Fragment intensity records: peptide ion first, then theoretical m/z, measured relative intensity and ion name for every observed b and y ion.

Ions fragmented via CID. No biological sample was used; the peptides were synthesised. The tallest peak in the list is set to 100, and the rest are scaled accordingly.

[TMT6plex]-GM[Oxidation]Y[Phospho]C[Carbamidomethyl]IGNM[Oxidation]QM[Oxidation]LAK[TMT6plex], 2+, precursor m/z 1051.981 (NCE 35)
376.276:100.00 = y1
434.227:7.00 = b2
447.313:60.99 = y2
491.767:3.00 = y6^2
560.397:49.00 = y3
633.841:1.00 = y9^2
677.257:16.00 = b3
707.432:23.00 = y4
835.491:38.99 = y5
837.287:21.00 = b4
950.371:81.98 = b5
982.526:31.01 = y6
1007.393:38.99 = b6
1096.569:16.00 = y7
1121.436:47.00 = b7
1153.591:70.02 = y8
1266.675:14.00 = y9
1268.471:24.00 = b8
1396.530:24.00 = b9
1426.705:13.00 = y10
1543.565:12.00 = b10
1656.649:20.00 = b11
1669.735:6.00 = y11
1727.686:47.00 = b12
1816.771:5.00 = y12

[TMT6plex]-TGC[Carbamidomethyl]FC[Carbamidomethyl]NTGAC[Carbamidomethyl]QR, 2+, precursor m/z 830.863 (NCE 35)
303.178:20.00 = y2
331.218:24.00 = b1
388.239:15.00 = b2
403.682:3.00 = y7^2
463.208:18.99 = y3
483.698:2.00 = y8^2
534.245:12.00 = y4
548.270:40.99 = b3
557.232:5.00 = y9^2
591.267:50.98 = y5
665.758:1.00 = y11^2
692.314:38.99 = y6
695.338:43.99 = b4
806.357:42.99 = y7
855.369:37.01 = b5
966.388:47.00 = y8
969.412:62.01 = b6
1070.460:50.00 = b7
1113.456:49.00 = y9
1127.481:36.01 = b8
1198.518:83.98 = b9
1273.487:24.00 = y10
1330.509:100.00 = y11
1358.549:27.00 = b10
1486.607:41.99 = b11

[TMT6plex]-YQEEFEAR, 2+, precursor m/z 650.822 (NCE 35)
246.156:66.02 = y2
375.199:1.00 = y3
393.234:14.00 = b1
521.292:17.00 = b2
522.267:36.01 = y4
779.377:48.00 = b4
780.352:24.00 = y6
908.411:13.00 = y7
926.446:18.01 = b5
1055.488:100.00 = b6
1126.525:15.00 = b7

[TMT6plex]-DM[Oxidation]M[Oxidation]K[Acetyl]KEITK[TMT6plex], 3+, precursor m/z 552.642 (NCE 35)
376.276:16.00 = y1
469.238:37.99 = b5^2
477.323:75.98 = y2
533.759:27.00 = b6^2
582.847:5.00 = y7^2
590.407:100.00 = y3
640.825:16.00 = b8^2
719.450:17.00 = y4

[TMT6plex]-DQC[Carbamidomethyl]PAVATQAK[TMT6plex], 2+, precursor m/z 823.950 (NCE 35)
345.197:33.01 = b1
376.276:18.99 = y1
447.313:21.00 = y2
473.256:20.00 = b2
575.371:14.00 = y3
587.826:2.00 = y9^2
633.286:56.01 = b3
676.419:34.01 = y4
730.339:6.00 = b4
747.456:70.02 = y5
801.376:39.99 = b5
846.525:18.99 = y6
900.445:49.00 = b6
917.562:7.00 = y7
971.482:30.00 = b7
1014.615:100.00 = y8
1072.529:11.00 = b8
1174.645:21.00 = y9
1200.588:13.00 = b9
1271.625:15.00 = b10
1302.704:28.00 = y10